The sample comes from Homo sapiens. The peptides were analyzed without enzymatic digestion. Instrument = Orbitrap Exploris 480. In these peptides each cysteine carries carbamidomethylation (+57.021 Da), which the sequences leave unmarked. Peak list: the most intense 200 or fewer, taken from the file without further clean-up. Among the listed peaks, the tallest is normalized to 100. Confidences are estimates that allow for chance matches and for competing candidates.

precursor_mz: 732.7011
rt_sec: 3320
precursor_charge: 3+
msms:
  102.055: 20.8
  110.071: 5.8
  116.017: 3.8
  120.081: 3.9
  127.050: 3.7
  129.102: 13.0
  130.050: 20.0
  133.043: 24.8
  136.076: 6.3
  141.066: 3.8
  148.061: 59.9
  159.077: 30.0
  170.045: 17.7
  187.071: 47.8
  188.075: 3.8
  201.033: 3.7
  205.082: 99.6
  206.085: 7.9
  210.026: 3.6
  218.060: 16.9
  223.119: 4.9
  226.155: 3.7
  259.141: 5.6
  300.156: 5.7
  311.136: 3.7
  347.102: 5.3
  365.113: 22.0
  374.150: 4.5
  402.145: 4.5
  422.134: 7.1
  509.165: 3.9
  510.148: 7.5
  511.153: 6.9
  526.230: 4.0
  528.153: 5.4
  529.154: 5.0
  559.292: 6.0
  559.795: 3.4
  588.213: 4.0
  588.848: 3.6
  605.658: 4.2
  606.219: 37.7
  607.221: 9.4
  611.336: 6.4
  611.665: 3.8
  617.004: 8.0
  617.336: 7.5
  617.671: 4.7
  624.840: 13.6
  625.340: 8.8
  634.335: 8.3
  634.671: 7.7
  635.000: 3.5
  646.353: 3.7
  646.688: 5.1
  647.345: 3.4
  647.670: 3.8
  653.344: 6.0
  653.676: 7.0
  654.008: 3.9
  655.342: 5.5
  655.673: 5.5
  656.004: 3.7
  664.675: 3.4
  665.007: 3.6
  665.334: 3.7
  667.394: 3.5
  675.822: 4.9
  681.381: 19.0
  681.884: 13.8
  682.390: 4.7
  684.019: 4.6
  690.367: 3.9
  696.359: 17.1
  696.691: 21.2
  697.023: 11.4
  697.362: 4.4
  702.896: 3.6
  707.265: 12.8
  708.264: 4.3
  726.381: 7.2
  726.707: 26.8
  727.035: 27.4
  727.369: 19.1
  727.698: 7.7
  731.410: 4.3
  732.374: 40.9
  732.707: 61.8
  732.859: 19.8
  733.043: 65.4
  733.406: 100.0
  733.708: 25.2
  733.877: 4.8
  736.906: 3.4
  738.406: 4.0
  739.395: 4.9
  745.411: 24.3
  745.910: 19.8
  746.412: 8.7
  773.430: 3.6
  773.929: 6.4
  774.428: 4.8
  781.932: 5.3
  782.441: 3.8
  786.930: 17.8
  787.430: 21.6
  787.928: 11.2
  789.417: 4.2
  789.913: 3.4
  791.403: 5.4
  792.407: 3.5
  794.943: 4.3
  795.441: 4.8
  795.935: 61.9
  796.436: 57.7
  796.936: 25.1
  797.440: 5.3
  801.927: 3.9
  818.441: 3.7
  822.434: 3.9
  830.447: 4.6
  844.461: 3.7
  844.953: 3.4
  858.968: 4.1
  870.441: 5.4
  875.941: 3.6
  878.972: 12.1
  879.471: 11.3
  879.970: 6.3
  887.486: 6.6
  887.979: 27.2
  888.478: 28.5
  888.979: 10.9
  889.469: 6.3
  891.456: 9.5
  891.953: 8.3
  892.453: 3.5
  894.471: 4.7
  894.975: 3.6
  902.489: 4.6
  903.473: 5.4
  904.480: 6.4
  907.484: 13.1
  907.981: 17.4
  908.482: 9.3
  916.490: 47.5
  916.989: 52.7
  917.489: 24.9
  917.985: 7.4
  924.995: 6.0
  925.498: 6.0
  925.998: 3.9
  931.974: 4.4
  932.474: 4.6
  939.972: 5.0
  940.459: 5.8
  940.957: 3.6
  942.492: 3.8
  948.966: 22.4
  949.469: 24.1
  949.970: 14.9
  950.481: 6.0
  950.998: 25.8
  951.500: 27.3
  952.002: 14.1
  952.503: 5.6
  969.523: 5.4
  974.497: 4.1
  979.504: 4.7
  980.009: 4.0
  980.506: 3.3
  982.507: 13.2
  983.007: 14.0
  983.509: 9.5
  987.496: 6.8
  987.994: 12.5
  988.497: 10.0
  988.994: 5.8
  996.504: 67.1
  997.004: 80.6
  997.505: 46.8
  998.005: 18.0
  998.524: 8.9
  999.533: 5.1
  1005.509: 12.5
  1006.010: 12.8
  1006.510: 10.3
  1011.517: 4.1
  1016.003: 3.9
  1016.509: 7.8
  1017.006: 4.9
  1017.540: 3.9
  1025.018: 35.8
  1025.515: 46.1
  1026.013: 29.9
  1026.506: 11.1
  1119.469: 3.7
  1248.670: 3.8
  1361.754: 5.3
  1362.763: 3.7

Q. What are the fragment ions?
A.
y_2 205.082
b_18++ 13C 997.004
b_18++ 996.504
b_14++ 795.935
y_1 148.061
b_14++ 13C 796.436
b_17++ 13C 916.989
b_2 187.071
b_17++ 916.490
b_18++ 13C2 997.505
b_19++ 13C 1025.515
y_6 606.219
b_19++ 1025.018
a_2 159.077
b_19++ 13C2 1026.013
b_16++ 13C 888.478
b_16++ 887.979
b_14++ 13C2 796.936
b_17++ 13C2 917.489
immonium C(cam) 133.043
b_13++ 745.411
y_17++ 13C 949.469
y_17++ 948.966
y_3 365.113
b_14-H2O++ 13C 787.430
immonium E 102.055
y_1-H2O 130.050
b_13++ 13C 745.910
b_12++ 681.381
b_18++ 13C3 998.005
b_14-H2O++ 786.930
b_17-NH3++ 907.981
GC internal 218.060
y_17++ 13C2 949.970
b_12++ 13C 681.884
b_11++ 624.840
b_17-H2O++ 907.484
y_7 707.265
y_18++ 13C 1006.010
y_18++ 1005.509
b_18-NH3++ 987.994
b_16-H2O++ 878.972
b_16-H2O++ 13C 879.471
b_14-H2O++ 13C2 787.928
b_19++ 13C3 1026.506
b_16++ 13C2 888.979
y_18++ 13C2 1006.510
b_18-NH3++ 13C 988.497
y_16++ 891.456
y_6 13C 607.221
b_17-NH3++ 13C 908.482
b_9 998.524
b_11++ 13C 625.340
b_13++ 13C2 746.412
y_16++ 13C 891.953
y_2 13C 206.085
b_19-NH3++ 1016.509
b_17++ 13C3 917.985
y_4 422.134
b_18-H2O++ 987.496
b_16-H2O++ 13C2 879.970
b_10-H2O++ 559.292
immonium H 110.071
y_17-NH3++ 940.459
b_18-NH3++ 13C2 988.994
b_3 300.156
b_12 1361.754
b_14++ 13C3 797.440
y_3-H2O 347.102
b_9 13C 999.533
b_19-NH3++ 13C 1017.006
b_12++ 13C2 682.390
PSGC internal 402.145
y_7 13C 708.264
y_14-H2O++ 789.417
y_6-H2O 588.213
b_19-H2O++ 1016.003
y_5 509.165
b_2 13C 188.075
b_11 1248.670
b_12 13C 1362.763
b_15++ 844.461
y_17-NH3++ 13C 940.957
y_16++ 13C2 892.453
b_10-H2O++ 13C 559.795
y_14-H2O++ 13C 789.913

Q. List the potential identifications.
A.
* DAIDGERLKHLIQTPSGCGE: 99%

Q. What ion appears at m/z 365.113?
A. m/z 365.113 represents y_3, namely the last 3 residues (CGE), charge 1+.

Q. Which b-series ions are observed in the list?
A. b2, b3, b9, b11, b12, b13, b14, b15, b16, b17, b18 and b19.